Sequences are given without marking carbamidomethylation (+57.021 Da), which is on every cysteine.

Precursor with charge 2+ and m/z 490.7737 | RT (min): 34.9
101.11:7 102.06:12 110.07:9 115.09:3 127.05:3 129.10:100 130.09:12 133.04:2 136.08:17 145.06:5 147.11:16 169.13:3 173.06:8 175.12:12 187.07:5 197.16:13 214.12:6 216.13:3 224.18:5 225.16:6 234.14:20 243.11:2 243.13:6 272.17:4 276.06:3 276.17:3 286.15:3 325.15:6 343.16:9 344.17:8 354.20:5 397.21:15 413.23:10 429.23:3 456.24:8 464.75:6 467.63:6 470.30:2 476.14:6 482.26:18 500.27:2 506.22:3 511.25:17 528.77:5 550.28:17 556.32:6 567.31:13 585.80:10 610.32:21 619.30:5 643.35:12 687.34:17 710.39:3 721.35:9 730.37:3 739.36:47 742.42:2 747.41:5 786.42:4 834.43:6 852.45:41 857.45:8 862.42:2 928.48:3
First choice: KLEVNYSK 99%
Elemental formula: C44H73N11O14; Monoisotopic mass: 979.5338 Da; Cleavages seen: 7 of 7; Neutral mass: 979.533 Da
Marked peaks: 129.10 (y1-H2O) | 739.36 (y6) | 852.45 (y7) | 610.32 (y5) | 234.14 (y2) | 482.26 (p-NH3(2+)) | 511.25 (y4) | 136.08 (Y immonium) | 147.11 (y1) | 397.21 (y3) | 567.31 (b5-NH3) | 130.09 (y1-NH3) | 102.06 (E immonium) | 343.16 (int EVN) | 721.35 (y6-H2O) | 456.24 (int LEVN) | 101.11 (a1) | 225.16 (b2-NH3) | 834.43 (b7) | 214.12 (int VN) | 243.13 (int LE) | 325.15 (int EVN-H2O) | 354.20 (b3-NH3) | 224.18 (b2-H2O) | 747.41 (b6) | 506.22 (int EVNY) | 730.37 (b6-NH3) | 216.13 (y2-H2O) | 470.30 (b4)

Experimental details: The proteins underwent trypsin digestion. Instrument of acquisition: Q Exactive.